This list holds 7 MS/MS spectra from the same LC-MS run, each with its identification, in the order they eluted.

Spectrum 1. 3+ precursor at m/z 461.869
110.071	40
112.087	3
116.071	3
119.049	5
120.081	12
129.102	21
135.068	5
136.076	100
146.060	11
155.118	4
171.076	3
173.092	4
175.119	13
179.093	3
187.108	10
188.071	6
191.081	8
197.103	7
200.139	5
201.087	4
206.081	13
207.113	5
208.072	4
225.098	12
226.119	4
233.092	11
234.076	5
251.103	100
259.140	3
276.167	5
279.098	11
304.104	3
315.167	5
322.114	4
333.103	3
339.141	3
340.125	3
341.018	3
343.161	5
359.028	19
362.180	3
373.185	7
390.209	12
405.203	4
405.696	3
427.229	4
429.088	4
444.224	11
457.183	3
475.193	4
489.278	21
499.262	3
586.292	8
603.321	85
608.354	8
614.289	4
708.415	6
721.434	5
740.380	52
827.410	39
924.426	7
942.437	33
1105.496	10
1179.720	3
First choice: DYYDSHNVNTR (very strong)
Monoisotopic mass: 1382.5851 Da
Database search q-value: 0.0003
Ions assigned:
110.071	40	Imm-H
112.087	3	Imm-R-17
116.071	3	unknown
119.049	5	unknown
120.081	12	unknown
129.102	21	unknown
135.068	5	unknown
136.076	100	Imm-Y
146.060	11	unknown
155.118	4	unknown
171.076	3	unknown
173.092	4	unknown
175.119	13	y1
179.093	3	unknown
187.108	10	unknown
188.071	6	unknown
191.081	8	unknown
197.103	7	int. SH-28
200.139	5	unknown
201.087	4	unknown
206.081	13	unknown
207.113	5	unknown
208.072	4	unknown
225.098	12	int. SH
226.119	4	unknown
233.092	11	unknown
234.076	5	unknown
251.103	100	a2
259.140	3	y2-17
276.167	5	y2
279.098	11	b2
304.104	3	unknown
315.167	5	int. VNT
322.114	4	int. DSH-18
333.103	3	unknown
339.141	3	int. SHN
340.125	3	int. DSH
341.018	3	unknown
343.161	5	unknown
359.028	19	unknown
362.180	3	y6-17(2+)
373.185	7	y3-17
390.209	12	y3
405.203	4	y7-18(2+)
405.696	3	y7-17(2+)
427.229	4	unknown
429.088	4	unknown
444.224	11	unknown
457.183	3	unknown
475.193	4	unknown
489.278	21	y4
499.262	3	unknown
586.292	8	y5-17
603.321	85	y5
608.354	8	unknown
614.289	4	unknown
708.415	6	unknown
721.434	5	unknown
740.380	52	y6
827.410	39	y7
924.426	7	y8-18
942.437	33	y8
1105.496	10	y9
1179.720	3	unknown

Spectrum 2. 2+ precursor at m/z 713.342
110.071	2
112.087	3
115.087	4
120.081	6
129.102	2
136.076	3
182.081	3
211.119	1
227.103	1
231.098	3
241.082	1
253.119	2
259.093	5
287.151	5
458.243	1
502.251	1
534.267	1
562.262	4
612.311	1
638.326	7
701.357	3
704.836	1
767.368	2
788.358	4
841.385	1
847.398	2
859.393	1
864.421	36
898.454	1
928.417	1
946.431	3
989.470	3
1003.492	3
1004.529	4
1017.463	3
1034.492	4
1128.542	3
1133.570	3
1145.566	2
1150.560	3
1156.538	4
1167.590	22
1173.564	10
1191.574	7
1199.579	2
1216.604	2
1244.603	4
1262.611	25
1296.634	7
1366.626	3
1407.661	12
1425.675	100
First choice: EEFRPEASARAY (very strong)
Monoisotopic mass: 1424.6684 Da
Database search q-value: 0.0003
Ions assigned:
110.071	2	unknown
112.087	3	Imm-R-17
115.087	4	unknown
120.081	6	Imm-F
129.102	2	unknown
136.076	3	Imm-Y
182.081	3	y1
211.119	1	unknown
227.103	1	int. PE
231.098	3	a2
241.082	1	b2-18
253.119	2	y2
259.093	5	b2
287.151	5	unknown
458.243	1	unknown
502.251	1	y9-17(2+)
534.267	1	a4
562.262	4	b4
612.311	1	int. PEASAR
638.326	7	y6
701.357	3	unknown
704.836	1	unknown
767.368	2	y7
788.358	4	b6
841.385	1	b7-18
847.398	2	y8-17
859.393	1	b7
864.421	36	y8
898.454	1	unknown
928.417	1	b8-18
946.431	3	b8
989.470	3	a9
1003.492	3	y9-17
1004.529	4	unknown
1017.463	3	b9
1034.492	4	unknown
1128.542	3	unknown
1133.570	3	unknown
1145.566	2	a10
1150.560	3	y10-17
1156.538	4	b10-17
1167.590	22	y10
1173.564	10	b10
1191.574	7	unknown
1199.579	2	unknown
1216.604	2	a11
1244.603	4	b11
1262.611	25	unknown
1296.634	7	y11
1366.626	3	unknown
1407.661	12	unknown
1425.675	100	prec

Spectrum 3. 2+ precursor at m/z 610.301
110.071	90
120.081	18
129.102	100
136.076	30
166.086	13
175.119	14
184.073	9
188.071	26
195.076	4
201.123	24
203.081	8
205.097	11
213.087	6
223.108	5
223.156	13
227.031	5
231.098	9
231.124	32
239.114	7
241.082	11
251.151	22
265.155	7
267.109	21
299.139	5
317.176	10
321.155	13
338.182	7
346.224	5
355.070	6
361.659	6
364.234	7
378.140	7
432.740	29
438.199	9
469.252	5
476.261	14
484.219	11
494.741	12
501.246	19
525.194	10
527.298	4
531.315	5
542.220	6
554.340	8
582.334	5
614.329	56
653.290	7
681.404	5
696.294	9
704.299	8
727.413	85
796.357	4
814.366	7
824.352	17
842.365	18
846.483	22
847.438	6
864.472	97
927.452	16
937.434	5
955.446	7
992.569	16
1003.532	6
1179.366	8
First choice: EEDPSRQIVF (strong)
Monoisotopic mass: 1218.5881 Da
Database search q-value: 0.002
Ions assigned:
110.071	90	unknown
120.081	18	Imm-F
129.102	100	unknown
136.076	30	unknown
166.086	13	y1
175.119	14	unknown
184.073	9	unknown
188.071	26	unknown
195.076	4	unknown
201.123	24	unknown
203.081	8	unknown
205.097	11	unknown
213.087	6	unknown
223.108	5	unknown
223.156	13	unknown
227.031	5	unknown
231.098	9	a2
231.124	32	unknown
239.114	7	unknown
241.082	11	b2-18
251.151	22	unknown
265.155	7	y2
267.109	21	unknown
299.139	5	unknown
317.176	10	unknown
321.155	13	unknown
338.182	7	unknown
346.224	5	unknown
355.070	6	unknown
361.659	6	unknown
364.234	7	unknown
378.140	7	unknown
432.740	29	unknown
438.199	9	unknown
469.252	5	unknown
476.261	14	unknown
484.219	11	unknown
494.741	12	unknown
501.246	19	unknown
525.194	10	unknown
527.298	4	unknown
531.315	5	unknown
542.220	6	unknown
554.340	8	unknown
582.334	5	unknown
614.329	56	unknown
653.290	7	unknown
681.404	5	unknown
696.294	9	b6-18
704.299	8	unknown
727.413	85	unknown
796.357	4	unknown
814.366	7	a7
824.352	17	b7-18
842.365	18	b7
846.483	22	y7
847.438	6	unknown
864.472	97	unknown
927.452	16	a8
937.434	5	b8-18
955.446	7	b8
992.569	16	unknown
1003.532	6	unknown
1179.366	8	unknown
Another precursor seems to contribute: DLKHLIYYR (2+), giving y1 175.119, y2 338.182, y3 501.246, y4 614.329, y5 727.413, y6 864.472, y7 992.569

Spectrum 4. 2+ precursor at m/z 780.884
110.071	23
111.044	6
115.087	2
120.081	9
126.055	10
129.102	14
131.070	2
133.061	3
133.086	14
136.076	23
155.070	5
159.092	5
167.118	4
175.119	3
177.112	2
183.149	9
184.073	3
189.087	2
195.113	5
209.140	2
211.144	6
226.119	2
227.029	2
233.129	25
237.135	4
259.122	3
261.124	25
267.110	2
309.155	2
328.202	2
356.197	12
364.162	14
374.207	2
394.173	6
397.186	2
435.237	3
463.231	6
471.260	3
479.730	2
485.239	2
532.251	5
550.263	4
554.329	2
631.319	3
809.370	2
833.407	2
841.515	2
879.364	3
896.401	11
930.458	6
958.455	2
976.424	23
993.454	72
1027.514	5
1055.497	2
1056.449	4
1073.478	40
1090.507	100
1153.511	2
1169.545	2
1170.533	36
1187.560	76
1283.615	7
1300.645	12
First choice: YPLPPPSGRYNWN (very strong)
Monoisotopic mass: 1559.7521 Da
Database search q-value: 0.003
Ions assigned:
110.071	23	unknown
111.044	6	unknown
115.087	2	unknown
120.081	9	unknown
126.055	10	unknown
129.102	14	unknown
131.070	2	unknown
133.061	3	y1
133.086	14	unknown
136.076	23	Imm-Y
155.070	5	unknown
159.092	5	Imm-W
167.118	4	int. PP-28
175.119	3	unknown
177.112	2	unknown
183.149	9	int. PL-28
184.073	3	unknown
189.087	2	unknown
195.113	5	int. PP
209.140	2	unknown
211.144	6	int. PL
226.119	2	unknown
227.029	2	unknown
233.129	25	a2
237.135	4	unknown
259.122	3	unknown
261.124	25	b2
267.110	2	unknown
309.155	2	unknown
328.202	2	unknown
356.197	12	b3-18
364.162	14	unknown
374.207	2	b3
394.173	6	unknown
397.186	2	unknown
435.237	3	unknown
463.231	6	unknown
471.260	3	b4
479.730	2	unknown
485.239	2	unknown
532.251	5	unknown
550.263	4	unknown
554.329	2	unknown
631.319	3	unknown
809.370	2	y6
833.407	2	unknown
841.515	2	unknown
879.364	3	unknown
896.401	11	y7
930.458	6	unknown
958.455	2	unknown
976.424	23	y8-17
993.454	72	y8
1027.514	5	unknown
1055.497	2	unknown
1056.449	4	unknown
1073.478	40	y9-17
1090.507	100	y9
1153.511	2	unknown
1169.545	2	y10-18
1170.533	36	y10-17
1187.560	76	y10
1283.615	7	y11-17
1300.645	12	y11

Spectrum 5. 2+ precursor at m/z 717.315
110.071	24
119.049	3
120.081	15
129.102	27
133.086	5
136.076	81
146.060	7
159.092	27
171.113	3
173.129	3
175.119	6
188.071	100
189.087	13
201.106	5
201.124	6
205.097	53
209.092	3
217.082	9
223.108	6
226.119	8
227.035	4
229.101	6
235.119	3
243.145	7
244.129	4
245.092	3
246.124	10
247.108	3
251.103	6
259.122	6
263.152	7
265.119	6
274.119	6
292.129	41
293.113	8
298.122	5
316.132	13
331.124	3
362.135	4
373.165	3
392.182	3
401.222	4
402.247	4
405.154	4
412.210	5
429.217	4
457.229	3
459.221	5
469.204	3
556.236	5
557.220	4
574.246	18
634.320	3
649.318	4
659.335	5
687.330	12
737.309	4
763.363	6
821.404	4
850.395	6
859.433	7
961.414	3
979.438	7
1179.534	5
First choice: SENKDLYEYSW (very strong)
Monoisotopic mass: 1432.6147 Da
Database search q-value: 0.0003
Ions assigned:
110.071	24	unknown
119.049	3	unknown
120.081	15	unknown
129.102	27	unknown
133.086	5	unknown
136.076	81	Imm-Y
146.060	7	unknown
159.092	27	Imm-W
171.113	3	unknown
173.129	3	unknown
175.119	6	unknown
188.071	100	unknown
189.087	13	a2
201.106	5	unknown
201.124	6	unknown
205.097	53	y1
209.092	3	unknown
217.082	9	b2
223.108	6	int. YS-28
226.119	8	unknown
227.035	4	unknown
229.101	6	unknown
235.119	3	unknown
243.145	7	int. NK
244.129	4	int. KD
245.092	3	unknown
246.124	10	unknown
247.108	3	unknown
251.103	6	int. YS
259.122	6	unknown
263.152	7	unknown
265.119	6	int. YE-28
274.119	6	y2-18
292.129	41	y2
293.113	8	int. YE
298.122	5	unknown
316.132	13	unknown
331.124	3	b3
362.135	4	unknown
373.165	3	unknown
392.182	3	int. DLY
401.222	4	unknown
402.247	4	unknown
405.154	4	unknown
412.210	5	unknown
429.217	4	unknown
457.229	3	unknown
459.221	5	b4
469.204	3	unknown
556.236	5	b5-18
557.220	4	b5-17
574.246	18	b5
634.320	3	unknown
649.318	4	unknown
659.335	5	a6
687.330	12	b6
737.309	4	unknown
763.363	6	unknown
821.404	4	unknown
850.395	6	b7
859.433	7	unknown
961.414	3	unknown
979.438	7	b8
1179.534	5	unknown

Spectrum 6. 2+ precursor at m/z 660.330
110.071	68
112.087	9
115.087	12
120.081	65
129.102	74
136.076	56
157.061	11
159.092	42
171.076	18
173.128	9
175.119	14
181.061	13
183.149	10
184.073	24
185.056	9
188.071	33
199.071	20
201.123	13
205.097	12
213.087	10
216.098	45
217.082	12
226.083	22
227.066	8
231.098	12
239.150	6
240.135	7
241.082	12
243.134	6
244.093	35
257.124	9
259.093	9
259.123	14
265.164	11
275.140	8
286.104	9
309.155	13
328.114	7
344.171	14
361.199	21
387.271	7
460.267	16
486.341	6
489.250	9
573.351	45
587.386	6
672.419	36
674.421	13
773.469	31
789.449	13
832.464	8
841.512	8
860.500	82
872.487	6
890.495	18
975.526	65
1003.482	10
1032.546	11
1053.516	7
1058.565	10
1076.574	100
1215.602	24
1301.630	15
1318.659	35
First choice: NETDSTVLVRW (very strong)
Monoisotopic mass: 1318.6517 Da
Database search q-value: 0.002
Ions assigned:
110.071	68	unknown
112.087	9	Imm-R-17
115.087	12	unknown
120.081	65	unknown
129.102	74	unknown
136.076	56	unknown
157.061	11	unknown
159.092	42	Imm-W
171.076	18	unknown
173.128	9	int. TV-28
175.119	14	unknown
181.061	13	unknown
183.149	10	unknown
184.073	24	unknown
185.056	9	unknown
188.071	33	unknown
199.071	20	int. TD-18
201.123	13	int. TV
205.097	12	y1
213.087	10	int. ET-18
216.098	45	a2
217.082	12	int. TD
226.083	22	b2-18
227.066	8	b2-17
231.098	12	int. ET
239.150	6	unknown
240.135	7	unknown
241.082	12	unknown
243.134	6	unknown
244.093	35	b2
257.124	9	unknown
259.093	9	unknown
259.123	14	unknown
265.164	11	unknown
275.140	8	unknown
286.104	9	unknown
309.155	13	unknown
328.114	7	b3-17
344.171	14	y2-17
361.199	21	y2
387.271	7	unknown
460.267	16	y3
486.341	6	unknown
489.250	9	unknown
573.351	45	y4
587.386	6	unknown
672.419	36	y5
674.421	13	unknown
773.469	31	y6
789.449	13	unknown
832.464	8	unknown
841.512	8	unknown
860.500	82	y7
872.487	6	unknown
890.495	18	unknown
975.526	65	y8
1003.482	10	unknown
1032.546	11	unknown
1053.516	7	unknown
1058.565	10	y9-18
1076.574	100	y9
1215.602	24	unknown
1301.630	15	unknown
1318.659	35	unknown

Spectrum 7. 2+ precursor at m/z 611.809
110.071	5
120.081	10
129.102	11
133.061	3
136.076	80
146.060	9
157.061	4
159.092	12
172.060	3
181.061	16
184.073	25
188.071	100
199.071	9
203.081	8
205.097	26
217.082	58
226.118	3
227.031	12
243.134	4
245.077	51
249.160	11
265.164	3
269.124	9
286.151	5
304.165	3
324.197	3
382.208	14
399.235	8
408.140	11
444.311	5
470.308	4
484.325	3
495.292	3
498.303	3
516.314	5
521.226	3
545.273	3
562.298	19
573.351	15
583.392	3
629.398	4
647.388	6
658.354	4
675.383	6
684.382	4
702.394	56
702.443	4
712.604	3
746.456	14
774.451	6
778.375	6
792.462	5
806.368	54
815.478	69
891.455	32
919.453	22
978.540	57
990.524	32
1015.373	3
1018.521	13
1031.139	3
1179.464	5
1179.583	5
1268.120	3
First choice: DEYIERLVW (very strong)
Monoisotopic mass: 1221.6030 Da
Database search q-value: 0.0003
Ions assigned:
110.071	5	unknown
120.081	10	unknown
129.102	11	unknown
133.061	3	unknown
136.076	80	Imm-Y
146.060	9	unknown
157.061	4	unknown
159.092	12	Imm-W
172.060	3	unknown
181.061	16	unknown
184.073	25	unknown
188.071	100	unknown
199.071	9	unknown
203.081	8	unknown
205.097	26	y1
217.082	58	a2
226.118	3	unknown
227.031	12	unknown
243.134	4	int. IE
245.077	51	b2
249.160	11	unknown
265.164	3	unknown
269.124	9	unknown
286.151	5	int. ER
304.165	3	y2
324.197	3	unknown
382.208	14	unknown
399.235	8	y6-18(2+)
408.140	11	b3
444.311	5	unknown
470.308	4	unknown
484.325	3	unknown
495.292	3	unknown
498.303	3	int. ERLV
516.314	5	unknown
521.226	3	b4
545.273	3	unknown
562.298	19	int. YIER
573.351	15	y4
583.392	3	unknown
629.398	4	unknown
647.388	6	unknown
658.354	4	unknown
675.383	6	unknown
684.382	4	y5-18
702.394	56	y5
702.443	4	unknown
712.604	3	unknown
746.456	14	unknown
774.451	6	unknown
778.375	6	a6
792.462	5	unknown
806.368	54	b6
815.478	69	y6
891.455	32	a7
919.453	22	b7
978.540	57	y7
990.524	32	a8
1015.373	3	unknown
1018.521	13	b8
1031.139	3	unknown
1179.464	5	unknown
1179.583	5	unknown
1268.120	3	unknown

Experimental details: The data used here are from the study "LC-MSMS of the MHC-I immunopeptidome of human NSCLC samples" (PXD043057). Species of origin: Homo sapiens. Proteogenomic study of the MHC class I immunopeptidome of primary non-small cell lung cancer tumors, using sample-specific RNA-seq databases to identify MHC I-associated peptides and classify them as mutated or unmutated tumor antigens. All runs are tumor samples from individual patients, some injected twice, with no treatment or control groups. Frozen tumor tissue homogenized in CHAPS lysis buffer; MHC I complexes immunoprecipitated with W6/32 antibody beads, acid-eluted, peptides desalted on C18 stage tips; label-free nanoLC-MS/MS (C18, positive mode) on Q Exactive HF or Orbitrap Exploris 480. Recorded for this sample: material: lung tumor tissue; clinical group: non-small cell lung carcinoma; extract: MHC class I immunoprecipitation (W6/32), eluted peptides. Take into account that no protease digestion was applied to these peptides.